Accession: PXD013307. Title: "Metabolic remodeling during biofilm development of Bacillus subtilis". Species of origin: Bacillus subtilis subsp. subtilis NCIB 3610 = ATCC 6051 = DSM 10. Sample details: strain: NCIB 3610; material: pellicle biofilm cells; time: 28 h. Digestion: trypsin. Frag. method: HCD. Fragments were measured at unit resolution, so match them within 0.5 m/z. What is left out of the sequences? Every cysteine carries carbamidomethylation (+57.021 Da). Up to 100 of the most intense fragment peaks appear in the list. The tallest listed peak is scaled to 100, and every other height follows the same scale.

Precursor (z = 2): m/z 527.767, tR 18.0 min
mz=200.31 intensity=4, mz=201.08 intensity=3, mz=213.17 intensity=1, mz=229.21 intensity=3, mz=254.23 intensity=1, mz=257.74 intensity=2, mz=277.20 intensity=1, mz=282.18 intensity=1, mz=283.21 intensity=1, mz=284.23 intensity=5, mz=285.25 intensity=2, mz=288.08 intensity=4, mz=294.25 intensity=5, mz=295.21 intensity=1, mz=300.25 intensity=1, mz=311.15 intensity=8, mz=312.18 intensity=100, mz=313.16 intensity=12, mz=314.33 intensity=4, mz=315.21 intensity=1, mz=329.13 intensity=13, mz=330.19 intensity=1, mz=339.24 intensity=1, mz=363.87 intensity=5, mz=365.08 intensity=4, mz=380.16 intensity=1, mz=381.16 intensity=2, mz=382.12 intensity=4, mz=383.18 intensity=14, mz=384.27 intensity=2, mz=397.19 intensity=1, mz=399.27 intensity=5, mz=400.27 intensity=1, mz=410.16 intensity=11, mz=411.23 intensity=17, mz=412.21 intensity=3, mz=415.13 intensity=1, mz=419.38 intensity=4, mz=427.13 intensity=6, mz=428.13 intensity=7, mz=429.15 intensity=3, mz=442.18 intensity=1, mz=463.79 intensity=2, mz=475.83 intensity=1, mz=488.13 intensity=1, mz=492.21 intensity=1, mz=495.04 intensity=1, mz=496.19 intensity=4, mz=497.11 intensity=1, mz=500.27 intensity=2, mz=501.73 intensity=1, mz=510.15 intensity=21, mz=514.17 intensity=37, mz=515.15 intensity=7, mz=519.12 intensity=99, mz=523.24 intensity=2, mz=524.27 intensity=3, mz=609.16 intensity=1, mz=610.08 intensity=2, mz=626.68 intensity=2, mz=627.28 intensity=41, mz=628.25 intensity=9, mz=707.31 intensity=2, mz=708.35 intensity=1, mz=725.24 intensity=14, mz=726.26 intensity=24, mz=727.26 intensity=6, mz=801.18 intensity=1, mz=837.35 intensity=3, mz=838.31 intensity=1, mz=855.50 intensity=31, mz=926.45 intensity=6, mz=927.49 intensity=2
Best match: QAEVISDHR
Posterior probability: 99%
Mods: none
Calculated monoisotopic mass: 1053.5203 Da
Bond coverage: 7 of 8
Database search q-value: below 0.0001
From protein: Transcriptional repressor SdpR (sdpR, O32242)
Protein positions: 50-58
Organism: Bacillus subtilis
Labelled peaks: 312.18 is y2, 519.12 is precursor-H2O++, 627.28 is y5, 514.17 is y4, 855.50 is y7, 726.26 is y6 or b7-NH3, 411.23 is b4-NH3, 725.24 is b7-H2O, 329.13 is b3, 410.16 is b4-H2O or y3-NH3, 311.15 is b3-H2O, 515.15 is y4 isotope, 428.13 is b4, 427.13 is y3, 926.45 is y8, 496.19 is y4-H2O, 524.27 is b5-NH3, 412.21 is b4-NH3 isotope, 429.15 is b4 isotope, 837.35 is y7-H2O, 927.49 is y8 isotope, 523.24 is b5-H2O